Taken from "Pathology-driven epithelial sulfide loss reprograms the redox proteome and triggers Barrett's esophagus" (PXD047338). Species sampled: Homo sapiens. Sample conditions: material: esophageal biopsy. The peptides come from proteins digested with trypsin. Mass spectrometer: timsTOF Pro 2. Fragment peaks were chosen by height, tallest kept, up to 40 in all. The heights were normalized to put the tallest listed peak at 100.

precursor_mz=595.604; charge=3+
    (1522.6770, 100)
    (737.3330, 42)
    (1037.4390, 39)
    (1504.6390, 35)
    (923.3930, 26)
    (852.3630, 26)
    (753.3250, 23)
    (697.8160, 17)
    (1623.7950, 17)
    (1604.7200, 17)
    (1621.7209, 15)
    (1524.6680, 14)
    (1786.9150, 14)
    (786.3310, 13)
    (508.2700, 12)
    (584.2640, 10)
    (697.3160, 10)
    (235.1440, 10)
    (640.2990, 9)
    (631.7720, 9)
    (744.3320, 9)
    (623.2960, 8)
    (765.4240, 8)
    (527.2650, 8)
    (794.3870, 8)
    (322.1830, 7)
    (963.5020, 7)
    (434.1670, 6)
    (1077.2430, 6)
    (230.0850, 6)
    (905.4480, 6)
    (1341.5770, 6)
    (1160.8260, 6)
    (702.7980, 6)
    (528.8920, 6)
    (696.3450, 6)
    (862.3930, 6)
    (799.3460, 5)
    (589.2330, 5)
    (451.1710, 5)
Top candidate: YVENNKNADNDWFR (confidence 99%)
Modifications: none
Elemental formula: C78H109N23O26
Calculated mass: 1783.7914 Da
Share of listed intensity explained: 67%
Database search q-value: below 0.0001
Stretches of unproven order: N5-K6, F13-R14
Fragment matches: 322.1830 is y2, 508.2700 is y3, 623.2960 is y4, 737.3330 is y5, 852.3630 is y6, 923.3930 is y7, 1037.4390 is y8, 640.2990 is y10^2, 697.3160 is y11^2, 1522.6770 is y12, 1621.7209 is y13, 862.3930 is b7, 631.7720 is y10-NH3^2, 1504.6390 is y12-H2O, 753.3250 is y12-NH3^2, 1604.7200 is y13-NH3, 235.1440 is a2